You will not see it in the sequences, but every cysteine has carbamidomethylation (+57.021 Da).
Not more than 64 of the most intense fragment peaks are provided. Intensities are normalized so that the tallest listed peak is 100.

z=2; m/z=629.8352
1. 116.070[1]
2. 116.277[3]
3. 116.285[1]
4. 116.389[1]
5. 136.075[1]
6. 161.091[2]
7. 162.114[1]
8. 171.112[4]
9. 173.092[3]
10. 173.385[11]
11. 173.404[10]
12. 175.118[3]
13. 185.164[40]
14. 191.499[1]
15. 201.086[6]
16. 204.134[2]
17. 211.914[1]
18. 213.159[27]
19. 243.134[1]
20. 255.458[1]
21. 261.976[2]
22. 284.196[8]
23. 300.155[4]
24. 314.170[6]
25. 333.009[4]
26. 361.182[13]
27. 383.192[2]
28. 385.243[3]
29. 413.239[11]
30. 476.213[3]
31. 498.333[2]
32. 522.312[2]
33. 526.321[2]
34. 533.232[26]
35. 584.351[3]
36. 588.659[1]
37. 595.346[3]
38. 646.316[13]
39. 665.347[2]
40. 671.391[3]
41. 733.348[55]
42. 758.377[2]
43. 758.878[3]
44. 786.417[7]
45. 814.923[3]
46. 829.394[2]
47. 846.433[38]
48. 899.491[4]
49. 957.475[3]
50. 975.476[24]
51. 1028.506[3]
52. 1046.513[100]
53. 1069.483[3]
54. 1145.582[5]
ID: LVAELSLGDGER
Confidence: 0.99
Mods: none
Molecular formula: C53H91N15O20
Theoretical neutral mass: 1257.6565 Da
Precursor mass error: -0.5 ppm
Intensity explained: 83%
Bonds covered: 10 of 11
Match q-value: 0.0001
Taxon: Ferrimicrobium acidiphilum
Stretches of unproven order: G10-E11
What each peak is: y_10 = 1046.513; y_7 = 733.348; a_2 = 185.164; y_8 = 846.433; b_2 = 213.159; y_5 = 533.232; y_9 = 975.476; y_3 = 361.182; y_6 = 646.316; b_4 = 413.239; b_3 = 284.196; internal-AE = 201.086; internal-AEL = 314.170; y_11 = 1145.582; internal-VAE = 300.155; internal-VA = 171.112; y_4 = 476.213; internal-AE-28 = 173.092; y_1 = 175.118; y_10-18 = 1028.506; a_4 = 385.243; b_6-18 = 595.346; b_5 = 526.321; internal-EL = 243.134

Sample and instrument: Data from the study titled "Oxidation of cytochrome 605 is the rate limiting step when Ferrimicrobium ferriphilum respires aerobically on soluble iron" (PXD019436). Taxon: Ferrimicrobium acidiphilum DSM 19497. Conditions of this sample: run type: fraction series; strain: DSM 19497; material: cells; fraction: basic reverse phase fraction 08. Digest: trypsin. Which instrument and fragmentation? Orbitrap Fusion and HCD.